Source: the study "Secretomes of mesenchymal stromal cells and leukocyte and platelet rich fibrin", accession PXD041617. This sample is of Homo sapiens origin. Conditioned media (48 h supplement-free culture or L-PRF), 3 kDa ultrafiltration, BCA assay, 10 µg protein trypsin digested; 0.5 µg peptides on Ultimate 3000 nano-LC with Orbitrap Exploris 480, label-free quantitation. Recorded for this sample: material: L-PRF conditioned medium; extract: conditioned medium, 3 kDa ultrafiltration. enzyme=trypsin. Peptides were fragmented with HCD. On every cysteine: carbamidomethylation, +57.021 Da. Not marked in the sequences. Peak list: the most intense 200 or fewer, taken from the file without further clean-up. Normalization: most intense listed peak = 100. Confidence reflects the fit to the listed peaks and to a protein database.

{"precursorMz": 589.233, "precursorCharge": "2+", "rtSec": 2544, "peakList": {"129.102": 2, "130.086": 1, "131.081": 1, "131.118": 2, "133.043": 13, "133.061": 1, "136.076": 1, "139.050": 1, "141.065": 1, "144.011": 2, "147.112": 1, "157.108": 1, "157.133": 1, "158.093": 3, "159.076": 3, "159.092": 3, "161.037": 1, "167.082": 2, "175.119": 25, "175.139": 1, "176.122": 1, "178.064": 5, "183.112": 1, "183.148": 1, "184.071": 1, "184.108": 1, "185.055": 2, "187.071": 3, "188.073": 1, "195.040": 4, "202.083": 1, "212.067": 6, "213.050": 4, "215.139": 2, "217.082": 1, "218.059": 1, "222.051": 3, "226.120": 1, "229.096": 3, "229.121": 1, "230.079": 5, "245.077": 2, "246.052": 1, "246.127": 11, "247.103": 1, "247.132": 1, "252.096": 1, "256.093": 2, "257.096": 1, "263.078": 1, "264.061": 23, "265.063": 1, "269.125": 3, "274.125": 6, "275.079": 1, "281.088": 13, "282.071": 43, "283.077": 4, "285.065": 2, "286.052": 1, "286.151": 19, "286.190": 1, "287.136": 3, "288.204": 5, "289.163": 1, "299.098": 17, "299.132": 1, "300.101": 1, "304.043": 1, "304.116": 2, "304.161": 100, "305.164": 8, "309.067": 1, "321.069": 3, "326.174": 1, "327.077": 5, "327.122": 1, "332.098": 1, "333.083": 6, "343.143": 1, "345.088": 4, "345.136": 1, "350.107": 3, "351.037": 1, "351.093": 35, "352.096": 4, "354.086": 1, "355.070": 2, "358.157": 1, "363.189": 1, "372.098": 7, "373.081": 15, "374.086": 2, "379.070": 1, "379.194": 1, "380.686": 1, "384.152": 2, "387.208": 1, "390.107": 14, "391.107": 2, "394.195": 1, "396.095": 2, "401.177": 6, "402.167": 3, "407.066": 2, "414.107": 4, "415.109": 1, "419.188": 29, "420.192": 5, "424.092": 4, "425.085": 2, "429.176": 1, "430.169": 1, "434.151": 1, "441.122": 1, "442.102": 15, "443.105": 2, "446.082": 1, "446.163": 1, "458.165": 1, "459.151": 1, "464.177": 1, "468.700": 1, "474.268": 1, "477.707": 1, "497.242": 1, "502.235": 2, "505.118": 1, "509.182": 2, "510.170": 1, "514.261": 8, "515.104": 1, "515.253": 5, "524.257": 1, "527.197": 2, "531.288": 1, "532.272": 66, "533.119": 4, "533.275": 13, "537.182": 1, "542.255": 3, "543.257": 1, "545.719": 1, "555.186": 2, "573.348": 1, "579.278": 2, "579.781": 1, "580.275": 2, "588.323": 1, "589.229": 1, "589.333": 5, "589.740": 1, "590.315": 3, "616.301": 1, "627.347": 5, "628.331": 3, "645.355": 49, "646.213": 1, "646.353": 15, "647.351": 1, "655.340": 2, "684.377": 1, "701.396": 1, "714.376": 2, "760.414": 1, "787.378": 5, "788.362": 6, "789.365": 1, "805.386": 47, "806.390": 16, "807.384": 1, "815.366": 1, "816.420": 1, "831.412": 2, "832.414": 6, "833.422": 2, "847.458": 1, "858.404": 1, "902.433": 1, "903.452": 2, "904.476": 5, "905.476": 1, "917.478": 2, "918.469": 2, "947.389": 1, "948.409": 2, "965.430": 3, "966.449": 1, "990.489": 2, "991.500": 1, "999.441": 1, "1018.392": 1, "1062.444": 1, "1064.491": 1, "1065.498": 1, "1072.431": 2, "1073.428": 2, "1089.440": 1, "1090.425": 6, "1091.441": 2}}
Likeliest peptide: DN[-17.0265]CCILDER
Reliability: leaning
Alternatives: none in contention
Observed mass: 1176.451 Da
Ions assigned: imm. C(cam) 133.043, y1-H2O 157.108, y1-NH3 158.093, y1 175.119, y1 13C 176.122, a2 185.055, b2-H2O 195.040, b2 213.050, int. DE-CO 217.082, int. DE 245.077, y2-H2O 286.151, y2-NH3 287.136, y2 304.161, y2 13C 305.164, int. CC 321.069, a3 345.088, b3-H2O 355.070, b3 373.081, b3 13C 374.086, int. CIL 387.208, y6-H2O++ 394.195, y3-H2O 401.177, y3 419.188, y3 13C 420.192, int. CCI 434.151, int. CILD 502.235, y4-H2O 514.261, b4-H2O 515.104, y4 532.272, y4 13C 533.275, y5-H2O 627.347, y5-NH3 628.331, y5 645.355, y5 13C 646.353, y5 13C2 647.351, y6-H2O 787.378, y6-NH3 788.362, y6-NH3 13C 789.365, y6 805.386, y6 13C 806.390